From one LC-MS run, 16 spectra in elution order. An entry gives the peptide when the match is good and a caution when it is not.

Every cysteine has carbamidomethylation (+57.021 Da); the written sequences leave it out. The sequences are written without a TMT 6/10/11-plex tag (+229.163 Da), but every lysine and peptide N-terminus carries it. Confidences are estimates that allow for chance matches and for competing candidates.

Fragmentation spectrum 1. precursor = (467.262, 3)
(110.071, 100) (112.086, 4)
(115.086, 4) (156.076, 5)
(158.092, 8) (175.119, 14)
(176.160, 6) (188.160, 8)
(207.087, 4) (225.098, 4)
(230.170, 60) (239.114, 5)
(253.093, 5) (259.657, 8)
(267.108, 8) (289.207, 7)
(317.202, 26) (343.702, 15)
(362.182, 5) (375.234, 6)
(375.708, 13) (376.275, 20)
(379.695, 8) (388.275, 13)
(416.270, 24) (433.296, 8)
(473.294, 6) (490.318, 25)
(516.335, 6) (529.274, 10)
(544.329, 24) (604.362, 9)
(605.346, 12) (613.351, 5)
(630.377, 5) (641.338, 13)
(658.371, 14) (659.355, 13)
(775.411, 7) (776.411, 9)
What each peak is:
110.071 immonium H
230.170 tag ion
317.202 b(1)
490.318 y(2)
544.329 b(3)
416.270 b(2)
376.275 y(1)
658.371 b(4)
388.275 a(2)
605.346 y(3)
289.207 a(1)
516.335 a(3)
473.294 y(2)-NH3
253.093 HN[Deamidated] internal
630.377 a(4)
225.098 HN[Deamidated]-CO internal
Best candidate: SVQNHN[Deamidated]NK, moderate; or SVQN[Deamidated]HNNK, very weak
Localization is not certain.

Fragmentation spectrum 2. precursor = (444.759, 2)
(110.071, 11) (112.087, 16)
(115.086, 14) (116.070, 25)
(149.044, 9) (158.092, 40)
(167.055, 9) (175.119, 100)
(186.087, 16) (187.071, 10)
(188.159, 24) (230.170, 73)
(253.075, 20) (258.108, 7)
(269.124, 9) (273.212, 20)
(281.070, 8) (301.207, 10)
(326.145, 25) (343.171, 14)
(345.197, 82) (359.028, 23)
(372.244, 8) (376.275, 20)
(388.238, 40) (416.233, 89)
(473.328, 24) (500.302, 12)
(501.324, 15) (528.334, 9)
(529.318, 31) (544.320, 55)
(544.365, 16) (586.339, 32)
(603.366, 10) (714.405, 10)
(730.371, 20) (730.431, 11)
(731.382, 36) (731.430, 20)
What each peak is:
175.119 y(1)
230.170 tag ion
158.092 y(1)-NH3
586.339 b(4)
529.318 b(3)
273.212 a(1)
186.087 GAG internal
112.087 immonium R-NH3
501.324 a(3)
343.171 y(4)-NH3
301.207 b(1)
Best candidate: AQ[Deamidated]VGAGR, strong

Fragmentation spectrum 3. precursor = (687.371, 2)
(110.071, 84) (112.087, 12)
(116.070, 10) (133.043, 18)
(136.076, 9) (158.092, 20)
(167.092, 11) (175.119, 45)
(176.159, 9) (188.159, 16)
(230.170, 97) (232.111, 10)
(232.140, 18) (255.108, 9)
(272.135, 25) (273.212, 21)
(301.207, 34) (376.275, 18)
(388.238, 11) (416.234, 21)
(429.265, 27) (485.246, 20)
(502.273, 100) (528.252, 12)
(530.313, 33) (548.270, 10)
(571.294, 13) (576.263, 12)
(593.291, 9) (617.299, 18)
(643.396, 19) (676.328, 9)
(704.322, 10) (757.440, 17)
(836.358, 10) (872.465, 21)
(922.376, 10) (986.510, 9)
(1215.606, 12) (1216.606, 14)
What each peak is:
502.273 y(4)
230.170 tag ion
175.119 y(1)
301.207 b(1)
530.313 b(3)
429.265 b(2)
272.135 y(2)-NH3
273.212 a(1)
872.465 b(6)
485.246 y(4)-NH3
158.092 y(1)-NH3
643.396 b(4)
617.299 y(5)
757.440 b(5)
112.087 immonium R-NH3
986.510 b(7)
Best candidate: AQTLNN[Deamidated]NVNR, very strong

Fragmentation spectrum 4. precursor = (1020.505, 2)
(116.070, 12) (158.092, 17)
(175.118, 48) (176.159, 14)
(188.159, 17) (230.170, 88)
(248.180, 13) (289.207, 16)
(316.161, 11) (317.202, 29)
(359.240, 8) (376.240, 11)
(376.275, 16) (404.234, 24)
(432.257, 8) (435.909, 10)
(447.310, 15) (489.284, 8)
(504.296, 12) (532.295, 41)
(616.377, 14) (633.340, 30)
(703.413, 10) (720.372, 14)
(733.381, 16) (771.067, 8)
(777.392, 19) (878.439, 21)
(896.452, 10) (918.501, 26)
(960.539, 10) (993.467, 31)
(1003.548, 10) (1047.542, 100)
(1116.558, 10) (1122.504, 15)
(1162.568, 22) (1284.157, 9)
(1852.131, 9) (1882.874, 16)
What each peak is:
1047.542 y(10)
230.170 tag ion
175.118 y(1)
532.295 b(3)
993.467 b(8)
633.340 b(4)
317.202 b(1)
918.501 y(9)
404.234 b(2)
1162.568 y(11)
878.439 b(7)
777.392 b(6)
158.092 y(1)-NH3
289.207 a(1)
1122.504 b(9)
616.377 y(6)
720.372 b(5)
504.296 a(3)
316.161 y(3)-NH3
376.240 a(2)
703.413 y(7)
432.257 y(4)
Best candidate: SSQTSGTN[Deamidated]EQSSAIVSAR, very strong

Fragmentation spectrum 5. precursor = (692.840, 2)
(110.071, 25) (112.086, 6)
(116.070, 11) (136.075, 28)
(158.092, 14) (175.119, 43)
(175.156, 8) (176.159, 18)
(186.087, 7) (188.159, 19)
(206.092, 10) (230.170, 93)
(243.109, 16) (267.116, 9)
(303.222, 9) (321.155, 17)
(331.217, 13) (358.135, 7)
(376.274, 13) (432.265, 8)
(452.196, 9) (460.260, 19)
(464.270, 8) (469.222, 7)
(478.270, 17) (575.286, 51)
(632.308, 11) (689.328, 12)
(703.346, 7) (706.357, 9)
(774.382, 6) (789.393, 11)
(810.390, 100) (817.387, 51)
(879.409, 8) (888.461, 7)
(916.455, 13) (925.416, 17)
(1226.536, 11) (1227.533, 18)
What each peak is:
810.390 y(7)
230.170 tag ion
817.387 b(6)
575.286 b(3)
175.119 y(1)
136.075 immonium Y
460.260 b(2)
321.155 y(2)-NH3
925.416 y(8)
243.109 GGQ internal
158.092 y(1)-NH3
916.455 b(7)
331.217 b(1)
689.328 b(5)
789.393 a(6)
632.308 b(4)
452.196 y(3)-NH3
303.222 a(1)
432.265 a(2)
469.222 y(3)
358.135 N[Deamidated]GGQ internal
186.087 GQ internal
888.461 a(7)
112.086 immonium R-NH3
Best candidate: TEN[Deamidated]GGQVMYR, very strong

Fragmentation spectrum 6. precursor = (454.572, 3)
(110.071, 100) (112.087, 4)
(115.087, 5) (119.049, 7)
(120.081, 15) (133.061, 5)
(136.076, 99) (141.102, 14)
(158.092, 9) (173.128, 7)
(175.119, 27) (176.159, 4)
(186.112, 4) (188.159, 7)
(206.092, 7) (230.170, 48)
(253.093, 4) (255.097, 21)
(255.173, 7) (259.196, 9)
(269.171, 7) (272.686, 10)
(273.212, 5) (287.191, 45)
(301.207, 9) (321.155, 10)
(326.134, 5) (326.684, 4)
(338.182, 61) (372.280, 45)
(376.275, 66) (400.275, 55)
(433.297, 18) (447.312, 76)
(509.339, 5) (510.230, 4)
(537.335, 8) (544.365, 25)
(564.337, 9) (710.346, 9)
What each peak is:
110.071 immonium H
136.076 immonium Y
338.182 y(2)
400.275 b(2)
230.170 tag ion
372.280 a(2)
287.191 b(1)
175.119 y(1)
321.155 y(2)-NH3
158.092 y(1)-NH3
710.346 y(6)
259.196 a(1)
537.335 b(3)
269.171 b(3)++
509.339 a(3)
253.093 HN[Deamidated] internal
112.087 immonium R-NH3
510.230 y(4)
326.684 b(4)++
Best candidate: GIHN[Deamidated]SIGDYR, very strong

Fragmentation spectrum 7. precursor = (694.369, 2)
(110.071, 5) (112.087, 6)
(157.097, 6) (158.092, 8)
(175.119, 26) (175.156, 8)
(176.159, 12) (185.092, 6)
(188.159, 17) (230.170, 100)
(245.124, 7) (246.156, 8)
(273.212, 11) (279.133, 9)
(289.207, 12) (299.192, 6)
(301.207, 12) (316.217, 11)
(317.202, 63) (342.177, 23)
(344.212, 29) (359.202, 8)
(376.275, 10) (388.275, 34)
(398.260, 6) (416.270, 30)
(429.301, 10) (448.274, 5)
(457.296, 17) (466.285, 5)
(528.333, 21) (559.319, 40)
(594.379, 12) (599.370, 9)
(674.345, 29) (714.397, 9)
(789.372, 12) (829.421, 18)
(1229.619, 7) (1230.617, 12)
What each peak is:
230.170 tag ion
559.319 y(5)
674.345 y(6)
344.212 b(1)
175.119 y(1)
342.177 y(3)-NH3
528.333 b(3)
829.421 b(6)
457.296 b(2)
789.372 y(7)
316.217 a(1)
429.301 a(2)
599.370 b(4)
714.397 b(5)
359.202 y(3)
158.092 y(1)-NH3
245.124 y(2)-NH3
185.092 SP internal
112.087 immonium R-NH3
157.097 SP-CO internal
Best candidate: NLAAN[Deamidated]DLSPSR, strong

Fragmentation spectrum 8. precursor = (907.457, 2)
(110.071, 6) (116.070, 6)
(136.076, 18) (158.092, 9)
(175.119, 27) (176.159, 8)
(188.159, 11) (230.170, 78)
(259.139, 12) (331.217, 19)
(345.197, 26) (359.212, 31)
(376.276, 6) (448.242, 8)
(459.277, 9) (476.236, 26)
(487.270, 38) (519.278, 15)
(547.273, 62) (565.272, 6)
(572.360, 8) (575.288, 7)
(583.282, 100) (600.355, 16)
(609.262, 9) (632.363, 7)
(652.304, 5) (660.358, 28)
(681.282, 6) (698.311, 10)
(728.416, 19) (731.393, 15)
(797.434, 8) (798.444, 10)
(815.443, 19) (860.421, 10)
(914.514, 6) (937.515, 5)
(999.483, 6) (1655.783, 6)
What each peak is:
583.282 y(5)
230.170 tag ion
487.270 b(2)
359.212 b(1)
175.119 y(1)
815.443 b(5)
728.416 b(4)
331.217 a(1)
136.076 immonium Y
600.355 b(3)
259.139 y(2)-NH3
698.311 y(6)
459.277 a(2)
158.092 y(1)-NH3
797.434 b(5)-H2O
572.360 a(3)
681.282 y(6)-NH3
914.514 b(6)
565.272 y(5)-H2O
Best candidate: EQLQSVTTN[Deamidated]SGYTR, very strong

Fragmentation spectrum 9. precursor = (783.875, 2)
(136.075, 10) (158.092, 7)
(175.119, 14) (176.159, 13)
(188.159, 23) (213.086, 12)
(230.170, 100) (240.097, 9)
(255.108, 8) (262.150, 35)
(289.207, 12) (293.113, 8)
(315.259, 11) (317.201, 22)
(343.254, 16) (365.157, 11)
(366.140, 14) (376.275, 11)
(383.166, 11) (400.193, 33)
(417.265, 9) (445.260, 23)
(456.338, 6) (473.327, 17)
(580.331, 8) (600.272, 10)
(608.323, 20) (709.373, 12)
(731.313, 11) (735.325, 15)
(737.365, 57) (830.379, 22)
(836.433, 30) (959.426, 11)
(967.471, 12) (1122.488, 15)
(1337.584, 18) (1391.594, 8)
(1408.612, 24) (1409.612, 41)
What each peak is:
230.170 tag ion
737.365 b(4)
400.193 y(3)
836.433 b(5)
445.260 b(2)
317.201 b(1)
830.379 y(7)
608.323 b(3)
1122.488 y(9)
175.119 y(1)
709.373 a(4)
289.207 a(1)
967.471 b(6)
959.426 y(8)
731.313 y(6)
383.166 y(3)-NH3
600.272 y(5)
136.075 immonium Y
417.265 a(2)
580.331 a(3)
255.108 y(2)-NH3
293.113 YE internal
158.092 y(1)-NH3
Best candidate: SQYEVMAEQN[Ammonia-loss]R, moderate

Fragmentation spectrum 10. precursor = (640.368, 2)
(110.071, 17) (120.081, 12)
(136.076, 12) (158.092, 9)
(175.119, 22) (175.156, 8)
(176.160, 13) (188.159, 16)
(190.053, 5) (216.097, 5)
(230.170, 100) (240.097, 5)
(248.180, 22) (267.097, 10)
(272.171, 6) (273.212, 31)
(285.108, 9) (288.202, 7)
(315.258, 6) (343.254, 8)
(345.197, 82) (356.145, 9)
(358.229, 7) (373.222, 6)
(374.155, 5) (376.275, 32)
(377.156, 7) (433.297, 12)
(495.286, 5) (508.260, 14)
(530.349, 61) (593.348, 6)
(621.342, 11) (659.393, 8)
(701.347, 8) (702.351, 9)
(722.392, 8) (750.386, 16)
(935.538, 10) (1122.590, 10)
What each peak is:
230.170 tag ion
345.197 b(1)
530.349 y(3)
376.275 y(1)
750.386 b(4)
508.260 b(2)
136.076 immonium Y
433.297 y(2)
621.342 b(3)
935.538 y(6)
722.392 a(4)
659.393 y(4)
593.348 a(3)
Best candidate: N[Deamidated]YLEPGK, very strong

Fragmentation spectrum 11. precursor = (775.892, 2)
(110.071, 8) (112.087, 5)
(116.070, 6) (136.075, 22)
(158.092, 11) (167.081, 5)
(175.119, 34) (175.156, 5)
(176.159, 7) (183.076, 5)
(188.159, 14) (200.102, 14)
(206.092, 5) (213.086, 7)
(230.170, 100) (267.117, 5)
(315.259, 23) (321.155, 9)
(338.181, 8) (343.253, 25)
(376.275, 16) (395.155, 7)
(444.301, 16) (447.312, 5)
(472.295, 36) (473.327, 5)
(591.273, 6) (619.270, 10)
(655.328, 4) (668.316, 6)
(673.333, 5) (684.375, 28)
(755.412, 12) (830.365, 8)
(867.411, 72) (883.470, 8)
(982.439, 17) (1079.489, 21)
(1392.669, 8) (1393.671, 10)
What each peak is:
230.170 tag ion
867.411 y(7)
472.295 b(2)
175.119 y(1)
684.375 b(4)
343.253 b(1)
315.259 a(1)
136.075 immonium Y
1079.489 y(9)
982.439 y(8)
444.301 a(2)
200.102 AQ internal
755.412 b(5)
158.092 y(1)-NH3
321.155 y(2)-NH3
883.470 b(6)
338.181 y(2)
213.086 PN[Deamidated] internal
668.316 y(5)
112.087 immonium R-NH3
Best candidate: LEPN[Deamidated]AQAQMYR, very strong

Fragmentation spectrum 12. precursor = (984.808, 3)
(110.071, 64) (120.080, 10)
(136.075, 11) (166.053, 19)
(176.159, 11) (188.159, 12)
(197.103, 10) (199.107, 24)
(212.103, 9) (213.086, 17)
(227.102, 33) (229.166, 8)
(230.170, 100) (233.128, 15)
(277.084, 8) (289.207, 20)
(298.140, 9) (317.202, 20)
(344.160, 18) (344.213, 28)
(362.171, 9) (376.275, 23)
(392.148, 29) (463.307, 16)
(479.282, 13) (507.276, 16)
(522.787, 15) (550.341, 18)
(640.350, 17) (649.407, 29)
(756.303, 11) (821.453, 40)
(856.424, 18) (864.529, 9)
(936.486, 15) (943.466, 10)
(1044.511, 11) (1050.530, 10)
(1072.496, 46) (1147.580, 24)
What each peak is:
230.170 tag ion
110.071 immonium H
1072.496 b(8)
821.453 y(6)
227.102 PE internal
649.407 y(4)
199.107 PE-CO internal
1147.580 y(9)
376.275 y(1)
289.207 a(1)
317.202 b(1)
856.424 b(6)
550.341 y(3)
344.160 PYT-H2O internal
640.350 b(4)
463.307 y(2)
936.486 y(7)
136.075 immonium Y
943.466 b(7)
120.080 immonium F
1050.530 y(8)
362.171 PYT internal
212.103 PN internal
Best candidate: SPPESESEPYTFSHPNN[Deamidated]GDVSSK picked at isotope +1, strong

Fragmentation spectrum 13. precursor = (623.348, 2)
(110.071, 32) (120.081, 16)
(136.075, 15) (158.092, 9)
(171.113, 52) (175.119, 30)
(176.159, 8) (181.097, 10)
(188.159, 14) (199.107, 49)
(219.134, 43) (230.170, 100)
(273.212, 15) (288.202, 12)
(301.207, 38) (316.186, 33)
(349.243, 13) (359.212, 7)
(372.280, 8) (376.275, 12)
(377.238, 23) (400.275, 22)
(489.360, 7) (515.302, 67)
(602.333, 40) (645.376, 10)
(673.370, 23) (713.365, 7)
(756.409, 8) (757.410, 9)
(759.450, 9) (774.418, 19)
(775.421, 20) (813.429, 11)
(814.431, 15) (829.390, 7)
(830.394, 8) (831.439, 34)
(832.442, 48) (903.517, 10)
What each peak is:
230.170 tag ion
515.302 b(3)
171.113 PT-CO internal
199.107 PT internal
219.134 y(2)
602.333 b(4)
301.207 b(1)
831.439 b(7)
316.186 y(3)
673.370 b(5)
400.275 b(2)
774.418 b(6)
273.212 a(1)
813.429 b(7)-H2O
645.376 a(5)
181.097 PT-H2O internal
756.409 b(6)-H2O
372.280 a(2)
829.390 y(9)-NH3
Best candidate: AVN[Deamidated]SATGVPTV, very strong

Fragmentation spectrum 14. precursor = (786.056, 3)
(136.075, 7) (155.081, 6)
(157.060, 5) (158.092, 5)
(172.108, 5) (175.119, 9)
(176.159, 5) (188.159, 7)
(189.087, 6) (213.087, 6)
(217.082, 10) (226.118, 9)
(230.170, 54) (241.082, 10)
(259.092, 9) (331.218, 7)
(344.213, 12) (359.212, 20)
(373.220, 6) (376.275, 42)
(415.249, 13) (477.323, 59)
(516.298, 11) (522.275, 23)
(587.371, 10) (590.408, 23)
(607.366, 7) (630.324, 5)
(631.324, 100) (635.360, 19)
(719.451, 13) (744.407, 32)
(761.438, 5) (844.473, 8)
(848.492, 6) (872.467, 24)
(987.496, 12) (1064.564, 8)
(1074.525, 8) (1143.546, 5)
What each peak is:
631.324 b(4)
477.323 y(2)
230.170 tag ion
376.275 y(1)
744.407 b(5)
872.467 b(6)
590.408 y(3)
719.451 y(4)
415.249 b(2)
987.496 b(7)
344.213 b(1)
516.298 b(3)
241.082 EE-H2O internal
217.082 TD internal
259.092 EE internal
1074.525 b(8)
844.473 a(6)
1064.564 y(7)
848.492 y(5)
189.087 TD-CO internal
1143.546 b(9)-H2O
Best candidate: NATDLQN[Deamidated]SSMSEEELTK, very strong

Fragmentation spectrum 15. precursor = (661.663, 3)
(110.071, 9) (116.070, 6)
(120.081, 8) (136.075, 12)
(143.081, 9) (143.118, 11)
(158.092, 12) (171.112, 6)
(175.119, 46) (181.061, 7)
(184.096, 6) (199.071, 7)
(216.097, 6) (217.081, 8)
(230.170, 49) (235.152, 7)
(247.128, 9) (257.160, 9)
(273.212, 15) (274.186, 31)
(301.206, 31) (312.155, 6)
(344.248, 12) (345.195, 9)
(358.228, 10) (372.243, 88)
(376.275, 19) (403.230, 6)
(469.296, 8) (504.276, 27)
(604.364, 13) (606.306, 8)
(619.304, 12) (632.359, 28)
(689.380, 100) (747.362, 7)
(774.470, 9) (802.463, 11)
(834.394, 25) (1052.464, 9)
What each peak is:
689.380 b(5)
372.243 b(2)
230.170 tag ion
175.119 y(1)
274.186 y(2)
301.206 b(1)
632.359 b(4)
504.276 y(4)
834.394 y(7)
273.212 a(1)
604.364 a(4)
344.248 a(2)
136.075 immonium Y
619.304 y(5)
158.092 y(1)-NH3
802.463 b(6)
143.118 GI-CO internal
774.470 a(6)
1052.464 y(9)
257.160 y(2)-NH3
469.296 b(3)
217.081 ES internal
199.071 ES-H2O internal
747.362 y(6)
216.097 SQ internal
171.112 GI internal
403.230 y(3)
Best candidate: AAPYGIESMSQDTEVR, very strong

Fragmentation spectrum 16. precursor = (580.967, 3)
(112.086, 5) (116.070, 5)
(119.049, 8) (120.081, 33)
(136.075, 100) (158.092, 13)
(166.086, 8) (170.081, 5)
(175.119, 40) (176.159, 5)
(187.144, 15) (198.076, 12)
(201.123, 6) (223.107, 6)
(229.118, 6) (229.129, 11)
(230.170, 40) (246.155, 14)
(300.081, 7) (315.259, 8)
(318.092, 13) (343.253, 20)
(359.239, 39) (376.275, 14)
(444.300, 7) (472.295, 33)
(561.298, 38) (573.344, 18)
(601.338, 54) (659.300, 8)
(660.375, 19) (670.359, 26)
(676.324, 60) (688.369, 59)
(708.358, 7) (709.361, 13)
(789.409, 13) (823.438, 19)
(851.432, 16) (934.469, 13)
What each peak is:
136.075 immonium Y
676.324 y(6)
688.369 b(4)
601.338 b(3)
230.170 tag ion
175.119 y(1)
359.239 y(3)
561.298 y(5)
472.295 b(2)
670.359 b(4)-H2O
343.253 b(1)
660.375 a(4)
823.438 a(5)
573.344 a(3)
851.432 b(5)
246.155 y(2)
934.469 b(6)-H2O
158.092 y(1)-NH3
789.409 y(7)
318.092 N[Deamidated]SD internal
229.129 y(2)-NH3
315.259 a(1)
659.300 y(6)-NH3
300.081 N[Deamidated]SD-H2O internal
444.300 a(2)
201.123 LN[Deamidated]-CO internal
229.118 LN[Deamidated] internal
112.086 immonium R-NH3
Best candidate: LEESYTLN[Deamidated]SDLAR, very strong

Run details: The analysed material came from Homo sapiens. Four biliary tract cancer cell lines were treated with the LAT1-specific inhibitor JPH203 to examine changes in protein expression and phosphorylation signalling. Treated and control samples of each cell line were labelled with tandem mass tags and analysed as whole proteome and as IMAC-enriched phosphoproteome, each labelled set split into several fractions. Recorded for this sample: strain: KKU-213; material: biliary tract cancer cells; extract: whole proteome. The digest was prepared with trypsin. The mass spectrometer used for acquisition was Q Exactive.